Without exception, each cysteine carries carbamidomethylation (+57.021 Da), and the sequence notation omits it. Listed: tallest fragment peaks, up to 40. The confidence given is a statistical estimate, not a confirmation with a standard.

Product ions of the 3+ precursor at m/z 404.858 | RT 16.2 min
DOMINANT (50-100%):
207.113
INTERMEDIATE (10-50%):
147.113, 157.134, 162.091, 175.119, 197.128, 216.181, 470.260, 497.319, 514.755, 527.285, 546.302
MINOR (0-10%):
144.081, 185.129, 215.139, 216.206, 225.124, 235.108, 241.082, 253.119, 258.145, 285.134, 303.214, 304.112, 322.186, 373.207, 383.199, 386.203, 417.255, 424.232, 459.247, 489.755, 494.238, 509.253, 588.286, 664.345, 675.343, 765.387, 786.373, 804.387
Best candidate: RSYSMEHFR
Certainty: fairly high
Modifications: none
Elemental formula: C52H77N17O15S
Calculated mass: 1211.5506 Da
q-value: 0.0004
From protein: Pro-opiomelanocortin (POMC, P01190)
Position in protein: 131-139
Species: Bos taurus
Annotated peaks: 175.119 y1, 322.186 y2, 459.247 y3, 494.238 b4, 588.286 y4
Looks chimeric with: SFGGVTHGPPEK, charge 3, m/z 404.87; its peaks: 147.113 y1, 235.108 b2, 373.207 y3, 470.260 y4, 527.285 y5, 664.345 y6, 765.387 y7

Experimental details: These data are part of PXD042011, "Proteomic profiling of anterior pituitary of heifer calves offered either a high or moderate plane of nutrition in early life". The analysed material came from Bos taurus. Conditions of this sample: material: anterior pituitary; treatment: high plane of nutrition; time: 21 weeks of age. The protease used was trypsin. Data were collected with HCD fragmentation on Q Exactive HF.